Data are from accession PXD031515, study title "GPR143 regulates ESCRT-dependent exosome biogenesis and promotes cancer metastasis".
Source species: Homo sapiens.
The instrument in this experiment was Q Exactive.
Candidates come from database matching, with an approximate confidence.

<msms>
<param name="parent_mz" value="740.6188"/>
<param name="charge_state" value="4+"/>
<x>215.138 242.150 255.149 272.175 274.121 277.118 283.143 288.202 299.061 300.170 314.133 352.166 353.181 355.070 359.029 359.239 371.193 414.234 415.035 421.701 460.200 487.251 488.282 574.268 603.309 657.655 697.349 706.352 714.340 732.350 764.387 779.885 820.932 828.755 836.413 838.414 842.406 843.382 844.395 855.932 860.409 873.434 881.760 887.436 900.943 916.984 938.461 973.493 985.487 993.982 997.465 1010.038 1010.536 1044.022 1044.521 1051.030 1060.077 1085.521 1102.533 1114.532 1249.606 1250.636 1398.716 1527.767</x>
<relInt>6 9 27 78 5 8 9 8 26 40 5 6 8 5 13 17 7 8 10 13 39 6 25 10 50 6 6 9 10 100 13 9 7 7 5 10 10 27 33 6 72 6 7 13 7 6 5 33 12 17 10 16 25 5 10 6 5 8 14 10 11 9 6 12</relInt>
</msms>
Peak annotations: 288.202 [y2] | 359.239 [y3] | 488.282 [y4] | 603.309 [y5] | 732.350 [y6] | 860.409 [y7] | 973.493 [y8] | 487.251 [y8²⁺] | 1102.533 [y9] | 1249.606 [y10] | 838.414 [y14²⁺] | 1044.022 [y18²⁺] | 1250.636 [y22²⁺] | 887.436 [y23³⁺] | 300.170 [b2] | 460.200 [b3] | 873.434 [b7] | 855.932 [b15²⁺] | 993.982 [b17²⁺] | 714.340 [y6-H2O] | 842.406 [y7-H2O] | 843.382 [y7-NH3] | 421.701 [y7-H2O²⁺] | 1085.521 [y9-NH3] | 272.175 [a2] | 242.150 [int LQ] | 274.121 [int LC(cam)] | 277.118 [int FE] | 314.133 [int PSE] | 353.181 [int ELQ-H2O] | 371.193 [int ELQ] | 414.234 [int PSTK] | 1044.521 [y18²⁺ 13C]
Best match: WLC(cam)PSTKPGEKPSELFELQEDEALR (very high)
Modifications: carbamidomethylation on C3 | Cleavages seen: 13 of 24 | Protein's organism: Homo sapiens